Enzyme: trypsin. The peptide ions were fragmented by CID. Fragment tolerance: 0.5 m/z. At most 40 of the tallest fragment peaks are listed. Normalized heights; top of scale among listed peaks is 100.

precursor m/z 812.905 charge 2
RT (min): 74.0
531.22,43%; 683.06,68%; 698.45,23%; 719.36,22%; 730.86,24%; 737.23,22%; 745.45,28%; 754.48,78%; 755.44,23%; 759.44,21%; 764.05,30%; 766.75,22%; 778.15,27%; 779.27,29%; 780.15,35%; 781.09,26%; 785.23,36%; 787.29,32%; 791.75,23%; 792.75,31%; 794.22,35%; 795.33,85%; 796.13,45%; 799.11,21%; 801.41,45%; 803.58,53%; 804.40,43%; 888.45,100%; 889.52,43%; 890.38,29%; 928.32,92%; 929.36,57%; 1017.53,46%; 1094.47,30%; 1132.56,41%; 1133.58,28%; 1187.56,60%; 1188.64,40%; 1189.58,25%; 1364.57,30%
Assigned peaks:
m/z 531.22: y4
m/z 888.45: y7 +PFL
m/z 1017.53: y8 +E
m/z 1132.56: y9 +D
m/z 1364.57: y11 +TM
m/z 683.06: y11++
m/z 737.23: b6
m/z 1094.47: b9 +PFL
m/z 719.36: b6-H2O
m/z 803.58: parent-H2O++
m/z 889.52: y7 iso1
m/z 1133.58: y9 iso1
Sequence: FITMDEPFLLENR
Posterior probability: 99%
Molecular formula: C74H113N17O22S
Monoisotopic mass: 1623.7967 Da
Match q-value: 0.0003
Neutral mass: 1623.795 Da
Residues the ladder does not order: F1-I2, T3-M4, P7-L9, L10-R13